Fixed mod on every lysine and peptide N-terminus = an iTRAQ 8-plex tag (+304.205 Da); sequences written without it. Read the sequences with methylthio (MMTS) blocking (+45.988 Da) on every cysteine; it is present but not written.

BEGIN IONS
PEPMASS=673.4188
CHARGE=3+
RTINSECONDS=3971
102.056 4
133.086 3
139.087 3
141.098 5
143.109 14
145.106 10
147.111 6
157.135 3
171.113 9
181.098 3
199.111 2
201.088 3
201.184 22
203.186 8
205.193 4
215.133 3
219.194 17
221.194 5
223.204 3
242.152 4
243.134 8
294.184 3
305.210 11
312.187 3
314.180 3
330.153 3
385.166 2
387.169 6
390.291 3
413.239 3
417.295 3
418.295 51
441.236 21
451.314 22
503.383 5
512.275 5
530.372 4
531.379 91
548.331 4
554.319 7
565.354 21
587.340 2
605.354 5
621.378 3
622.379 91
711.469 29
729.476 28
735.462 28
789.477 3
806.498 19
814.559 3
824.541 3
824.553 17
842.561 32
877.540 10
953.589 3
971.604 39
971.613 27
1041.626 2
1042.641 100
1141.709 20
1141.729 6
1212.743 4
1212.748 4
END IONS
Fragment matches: 451.314 (y(1) +K), 565.354 (y(2) +N), 622.379 (y(3) +G), 735.462 (y(4) +L), 806.498 (y(5) +A), 877.540 (y(6) +A), 418.295 (b(1) +I), 531.379 (b(2) +L), 729.476 (b(4) +PT), 842.561 (b(5) +L), 971.604 (b(6) +E), 1042.641 (b(7) +A), 1141.709 (b(8) +V), 1212.748 (b(9) +A), 548.331 (y(2)-NH3), 605.354 (y(3)-NH3), 789.477 (y(5)-NH3), 711.469 (b(4)-H2O), 824.553 (b(5)-H2O), 953.589 (b(6)-H2O), 503.383 (a(2)), 171.113 (internal AV), 243.134 (internal LE), 413.239 (internal LEAV), 102.056 (imm(E)), 305.210 (cleaved tag)
Suggested sequence: ILPTLEAVAALGNK, 99%
Chemical formula: C78[13C]14H160N22[15N]2O25
Calculated mass: 2017.2397 Da
Error: -2.5 ppm
Explained intensity: 74%
Bonds covered: 12 of 13
Order not shown by the fragments: P3-T4

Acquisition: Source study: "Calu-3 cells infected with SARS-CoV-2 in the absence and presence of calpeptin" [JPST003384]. Sampled organism(s): Homo sapiens. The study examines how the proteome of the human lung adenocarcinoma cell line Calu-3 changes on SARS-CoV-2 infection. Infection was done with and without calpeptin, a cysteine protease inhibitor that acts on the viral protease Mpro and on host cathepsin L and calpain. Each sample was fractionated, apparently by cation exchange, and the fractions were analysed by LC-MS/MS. Experimental condition: strain: Calu-3; material: cells. The enzyme used for digestion was trypsin. The mass spectrometer was TripleTOF 5600.